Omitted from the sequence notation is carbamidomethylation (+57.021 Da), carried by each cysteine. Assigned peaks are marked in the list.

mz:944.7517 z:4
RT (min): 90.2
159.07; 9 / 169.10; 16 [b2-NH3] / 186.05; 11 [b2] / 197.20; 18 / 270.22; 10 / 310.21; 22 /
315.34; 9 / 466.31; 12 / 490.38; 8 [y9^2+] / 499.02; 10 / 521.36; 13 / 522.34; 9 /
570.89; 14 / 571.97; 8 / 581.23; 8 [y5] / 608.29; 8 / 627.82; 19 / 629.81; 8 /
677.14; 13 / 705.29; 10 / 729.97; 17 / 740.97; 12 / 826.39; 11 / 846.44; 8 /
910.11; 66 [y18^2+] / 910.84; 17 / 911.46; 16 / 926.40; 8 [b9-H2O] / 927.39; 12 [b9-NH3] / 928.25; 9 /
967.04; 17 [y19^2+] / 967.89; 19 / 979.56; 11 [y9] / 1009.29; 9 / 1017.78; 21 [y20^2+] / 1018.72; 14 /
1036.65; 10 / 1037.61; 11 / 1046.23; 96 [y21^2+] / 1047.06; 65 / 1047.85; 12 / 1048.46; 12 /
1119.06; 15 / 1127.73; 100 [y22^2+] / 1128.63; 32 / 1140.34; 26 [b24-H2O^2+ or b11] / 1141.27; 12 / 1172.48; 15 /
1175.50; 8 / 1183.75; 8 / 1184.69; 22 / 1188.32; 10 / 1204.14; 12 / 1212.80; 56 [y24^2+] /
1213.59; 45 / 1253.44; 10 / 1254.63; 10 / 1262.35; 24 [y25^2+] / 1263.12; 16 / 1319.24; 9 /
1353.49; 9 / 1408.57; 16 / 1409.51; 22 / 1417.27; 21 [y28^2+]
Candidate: NAELAQM(+15.99)GIPVIVGIYGTNPAGGGYHSISPTILIAHK - 0.90
Molecular formula: C170H271N45O50S; From protein: Glutaconyl-CoA decarboxylase subunit alpha (gcdA, D6GTN3); Measured neutral mass: 3774.978 Da; Stretches of unproven order: N1-A2, E3-I9, P10-I12, G14-I15, P20-I28, S29-I32, L33-K37

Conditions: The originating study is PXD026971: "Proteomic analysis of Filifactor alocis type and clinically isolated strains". Organism: Filifactor alocis. Experimental condition: material: cells; medium: fastidious anaerobe agar; time: 3 days; extract: tryptic digest (PreOmics iST). The peptides come from proteins digested with trypsin. Recorded with HCD fragmentation (instrument: Orbitrap Fusion). Fragment tolerance: 0.5 m/z.